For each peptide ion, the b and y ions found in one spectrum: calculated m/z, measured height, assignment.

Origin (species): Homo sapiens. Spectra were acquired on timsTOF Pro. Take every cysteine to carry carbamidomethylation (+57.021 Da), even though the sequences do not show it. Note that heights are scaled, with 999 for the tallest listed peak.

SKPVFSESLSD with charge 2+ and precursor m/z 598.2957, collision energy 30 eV
[221.077] 126 (y2)
[412.255] 557 (b4)
[421.193] 392 (y4)
[550.235] 114 (y5)
[559.324] 594 (b5)
[637.268] 835 (y6)
[646.356] 430 (b6)
[775.398] 152 (b7)
[862.430] 392 (b8)
[975.515] 999 (b9)
[980.457] 266 (y9)

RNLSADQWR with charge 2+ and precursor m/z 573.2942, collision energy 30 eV
[361.198] 366 (y2)
[489.257] 999 (y3)
[542.305] 422 (b5)
[657.331] 666 (b6)
[785.390] 344 (b7)
[971.469] 389 (b8)
[989.480] 300 (y8)

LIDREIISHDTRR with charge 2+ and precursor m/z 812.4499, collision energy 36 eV
[432.268] 207 (y3)
[627.346] 999 (b5)
[684.354] 792 (y5)
[1192.632] 603 (b10)
[1449.781] 415 (b12)